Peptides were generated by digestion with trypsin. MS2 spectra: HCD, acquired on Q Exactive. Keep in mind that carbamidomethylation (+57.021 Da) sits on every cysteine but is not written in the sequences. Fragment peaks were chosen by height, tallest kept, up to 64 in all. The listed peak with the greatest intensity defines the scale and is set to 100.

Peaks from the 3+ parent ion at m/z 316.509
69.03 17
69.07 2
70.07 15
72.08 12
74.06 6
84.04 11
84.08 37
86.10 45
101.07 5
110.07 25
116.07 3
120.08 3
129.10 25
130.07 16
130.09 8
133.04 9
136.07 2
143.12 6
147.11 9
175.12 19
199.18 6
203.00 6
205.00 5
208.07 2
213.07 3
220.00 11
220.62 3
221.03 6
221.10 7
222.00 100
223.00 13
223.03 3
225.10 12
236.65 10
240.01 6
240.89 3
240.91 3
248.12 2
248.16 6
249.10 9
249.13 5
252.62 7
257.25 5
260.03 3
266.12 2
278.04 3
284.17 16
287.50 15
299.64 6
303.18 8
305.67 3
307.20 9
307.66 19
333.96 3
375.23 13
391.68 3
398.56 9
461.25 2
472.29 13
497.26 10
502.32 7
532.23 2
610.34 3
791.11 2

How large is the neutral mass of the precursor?
946.505 Da, i.e. (m/z − 1.00728) × 3.

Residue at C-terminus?
R (arginine).

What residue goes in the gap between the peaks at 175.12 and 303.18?
Gap: 128.06 | Match: glutamine (Q) | Residue mass: 128.06

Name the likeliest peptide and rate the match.
SHLIGHQR
Match confidence: 99%

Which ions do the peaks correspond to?
86.10	immonium L/I
110.07	immonium H
175.12	y1+
287.50	y7+++
225.10	b2+
84.04	immonium Q-NH3
497.26	y4+
303.18	y2+
249.13	y4++
101.07	immonium Q
220.62	y3++
305.67	y5++
610.34	y5+